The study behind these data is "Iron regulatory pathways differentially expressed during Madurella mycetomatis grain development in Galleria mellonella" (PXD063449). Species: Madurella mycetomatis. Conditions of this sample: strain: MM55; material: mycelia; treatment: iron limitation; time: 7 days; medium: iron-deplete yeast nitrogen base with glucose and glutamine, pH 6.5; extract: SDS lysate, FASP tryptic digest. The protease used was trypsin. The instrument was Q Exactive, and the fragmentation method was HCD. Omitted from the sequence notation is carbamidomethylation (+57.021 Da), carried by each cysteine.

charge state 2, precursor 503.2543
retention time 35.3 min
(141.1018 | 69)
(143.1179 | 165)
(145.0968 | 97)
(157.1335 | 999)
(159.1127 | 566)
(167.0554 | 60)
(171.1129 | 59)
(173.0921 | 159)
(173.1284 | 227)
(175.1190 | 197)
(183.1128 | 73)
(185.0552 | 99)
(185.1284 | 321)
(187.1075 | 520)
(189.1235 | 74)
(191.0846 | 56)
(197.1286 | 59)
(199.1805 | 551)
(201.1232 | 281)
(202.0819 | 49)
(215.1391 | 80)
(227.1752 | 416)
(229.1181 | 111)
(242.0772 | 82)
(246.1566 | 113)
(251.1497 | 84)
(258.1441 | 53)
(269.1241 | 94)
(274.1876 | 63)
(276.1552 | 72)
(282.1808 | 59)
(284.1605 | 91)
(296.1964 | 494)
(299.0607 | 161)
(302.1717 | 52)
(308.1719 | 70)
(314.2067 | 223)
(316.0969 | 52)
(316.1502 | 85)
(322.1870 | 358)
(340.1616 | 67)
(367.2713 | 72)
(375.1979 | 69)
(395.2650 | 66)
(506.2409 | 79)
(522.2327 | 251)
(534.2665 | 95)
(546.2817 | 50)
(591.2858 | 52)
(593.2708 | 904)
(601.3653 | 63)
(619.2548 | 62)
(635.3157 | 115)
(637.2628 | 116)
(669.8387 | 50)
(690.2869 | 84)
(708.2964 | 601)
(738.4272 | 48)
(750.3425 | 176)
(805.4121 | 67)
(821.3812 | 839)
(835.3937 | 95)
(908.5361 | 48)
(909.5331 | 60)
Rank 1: AILDSMERA
Confidence in the match: secure
Not ruled out: none
PTMs: none
Chemical formula: C41H72N12O15S
Backbone bonds with an ion: 6 of 8
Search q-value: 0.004
Protein's organism: Madurella mycetomatis
Stretches of unproven order: A1-I2, R8-A9
Marked peaks: a2 = 157.1335; b2 = 185.1284; y2 = 246.1566; internal LDS = 316.1502; y3 = 375.1979; y4 = 506.2409; y5 = 593.2708; y6-H2O = 690.2869; y6 = 708.2964; y7 = 821.3812